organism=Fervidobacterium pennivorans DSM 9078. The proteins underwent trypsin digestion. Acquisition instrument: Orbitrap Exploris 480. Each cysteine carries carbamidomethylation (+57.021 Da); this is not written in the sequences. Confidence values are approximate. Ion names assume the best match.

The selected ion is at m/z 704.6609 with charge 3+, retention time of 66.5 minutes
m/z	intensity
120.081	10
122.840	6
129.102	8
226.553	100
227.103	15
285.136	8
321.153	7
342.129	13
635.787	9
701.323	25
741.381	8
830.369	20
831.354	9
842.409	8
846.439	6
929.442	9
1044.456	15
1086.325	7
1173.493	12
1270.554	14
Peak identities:
| m/z | ion |
|---|---|
| 701.323 | y5 |
| 830.369 | y6 +E |
| 929.442 | y7 +V |
| 1044.456 | y8 +D |
| 1173.493 | y9 +E |
| 1270.554 | y10 +P |
| 635.787 | y10^2+ |
| 285.136 | b2 +FH |
| 741.381 | b7 |
| 842.409 | b8 +T |
| 227.103 | internal PE |
| 342.129 | internal PED |
| 120.081 | Imm-F |
Candidate peptides:
1. FHNGATLTPEDVEYSFER, probable
Modifications: none
Formula: C94H134N24O32
Calculated monoisotopic mass: 2110.9596 Da
Cleavages seen: 8 of 17
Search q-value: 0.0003
Protein's organism: Fervidobacterium pennivorans
Neutral mass: 2110.961 Da